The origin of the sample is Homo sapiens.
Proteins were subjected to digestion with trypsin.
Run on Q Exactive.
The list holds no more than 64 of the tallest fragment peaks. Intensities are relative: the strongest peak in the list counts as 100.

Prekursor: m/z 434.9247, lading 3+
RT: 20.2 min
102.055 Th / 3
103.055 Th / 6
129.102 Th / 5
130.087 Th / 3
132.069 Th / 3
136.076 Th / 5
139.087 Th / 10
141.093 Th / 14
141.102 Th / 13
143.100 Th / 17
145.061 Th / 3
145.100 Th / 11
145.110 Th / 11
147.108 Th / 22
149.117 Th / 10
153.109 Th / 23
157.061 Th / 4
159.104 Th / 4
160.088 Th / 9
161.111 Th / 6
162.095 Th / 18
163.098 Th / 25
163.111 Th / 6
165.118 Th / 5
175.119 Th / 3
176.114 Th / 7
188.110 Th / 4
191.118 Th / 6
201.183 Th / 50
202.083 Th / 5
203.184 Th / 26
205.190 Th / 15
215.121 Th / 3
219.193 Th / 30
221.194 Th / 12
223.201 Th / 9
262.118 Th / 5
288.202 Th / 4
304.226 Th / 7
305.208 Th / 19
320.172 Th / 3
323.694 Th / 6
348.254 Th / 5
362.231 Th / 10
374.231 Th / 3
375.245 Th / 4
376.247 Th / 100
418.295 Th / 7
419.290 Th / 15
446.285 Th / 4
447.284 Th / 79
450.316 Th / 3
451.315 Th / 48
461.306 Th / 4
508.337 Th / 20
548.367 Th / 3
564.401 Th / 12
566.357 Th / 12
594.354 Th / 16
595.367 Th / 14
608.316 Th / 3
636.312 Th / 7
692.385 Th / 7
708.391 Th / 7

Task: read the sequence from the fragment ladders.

Precursor m/z = 434.9247, charge = 3+, neutral mass = 1301.752 Da.

y ladder, starting at 19.018 for water plus a proton, read from the C-terminus:
y1 451.315: +432.297 = K(+304.21)
y2 508.337: +57.022 = G
y3 595.367: +87.030 = S
How far from the last y ion to MH+? 707.39 = unidentified residues

Starting from a proton (1.007), the b series reads from the N-terminus:
b1 376.247: +375.240 = A with the terminal +304.21
b2 447.284: +71.037 = A
b3 594.354: +147.070 = F
b4 708.391: +114.037 = N
From the last b ion up to MH+ less water: 576.36 = unidentified residues

Calculated mass 1301.755 Da; matched peptide (+304.21)-AAFNSGK(+304.21).

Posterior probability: 0.98
Peak labels:
intact tag	305.208
a1	348.254
b1	376.247
a2	419.290
b2	447.284
y1	451.315
y2	508.337
a3	566.357
b3	594.354
y3	595.367
y4-NH3	692.385
b4	708.391